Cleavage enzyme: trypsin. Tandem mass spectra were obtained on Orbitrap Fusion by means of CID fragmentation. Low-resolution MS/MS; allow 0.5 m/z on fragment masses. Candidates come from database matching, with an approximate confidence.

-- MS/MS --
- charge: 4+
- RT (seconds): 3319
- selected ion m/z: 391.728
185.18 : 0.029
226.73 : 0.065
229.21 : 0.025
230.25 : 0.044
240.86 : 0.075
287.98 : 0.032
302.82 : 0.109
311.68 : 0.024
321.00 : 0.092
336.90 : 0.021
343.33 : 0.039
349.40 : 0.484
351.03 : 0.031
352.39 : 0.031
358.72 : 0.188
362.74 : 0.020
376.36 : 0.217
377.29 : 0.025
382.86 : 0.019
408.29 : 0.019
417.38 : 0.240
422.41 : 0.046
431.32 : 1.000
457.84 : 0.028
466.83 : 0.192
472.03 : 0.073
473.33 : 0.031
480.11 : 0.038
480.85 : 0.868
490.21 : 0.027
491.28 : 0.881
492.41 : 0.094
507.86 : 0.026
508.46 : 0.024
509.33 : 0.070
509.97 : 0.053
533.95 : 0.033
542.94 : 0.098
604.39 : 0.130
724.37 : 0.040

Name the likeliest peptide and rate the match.
1. [+229.1629]-LHEDHVIDK[+229.1629]: secure

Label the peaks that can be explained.
- y1 +K[+229.1629], 376.36
- y2 +D, 491.28
- y3 +I, 604.39
- y3^2, 302.82
- y4^2 +V, 352.39
- y7^2 +EDH, 542.94
- b4, 724.37
- b4^2, 362.74
- b5^2 +H, 431.32
- b6^2 +V, 480.85
- b6^3, 321.00
- b7^3 +I, 358.72
- y2-18, 473.33
- y1+i, 377.29
- y2+i, 492.41